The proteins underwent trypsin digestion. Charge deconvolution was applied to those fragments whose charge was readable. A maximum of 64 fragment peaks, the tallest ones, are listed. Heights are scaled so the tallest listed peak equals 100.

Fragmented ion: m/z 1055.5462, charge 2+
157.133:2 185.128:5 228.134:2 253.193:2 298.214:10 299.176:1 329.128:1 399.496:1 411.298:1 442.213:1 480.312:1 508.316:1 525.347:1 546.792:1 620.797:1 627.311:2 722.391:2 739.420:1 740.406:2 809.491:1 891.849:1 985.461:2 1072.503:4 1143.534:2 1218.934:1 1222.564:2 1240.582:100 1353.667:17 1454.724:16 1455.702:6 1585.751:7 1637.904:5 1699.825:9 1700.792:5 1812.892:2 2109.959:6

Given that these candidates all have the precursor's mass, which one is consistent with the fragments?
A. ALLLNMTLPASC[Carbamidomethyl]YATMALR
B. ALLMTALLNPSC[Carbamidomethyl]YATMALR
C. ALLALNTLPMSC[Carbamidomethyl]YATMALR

It's A: ALLLNMTLPASC[Carbamidomethyl]YATMALR. The b and y ion matches total 14 for A, 5 for B and 5 for C.

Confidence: 99%
Peaks accounted for:
985.46 → y8
1072.50 → y9
1143.53 → y10
1240.58 → y11
620.80 → y11++
1353.67 → y12
1454.72 → y13
1585.75 → y14
1699.83 → y15
1812.89 → y16
185.13 → b2
298.21 → b3
411.30 → b4
525.35 → b5
1222.56 → y11-H2O
508.32 → b5-NH3
739.42 → b7-H2O
740.41 → b7-NH3
157.13 → a2
228.13 → int. LN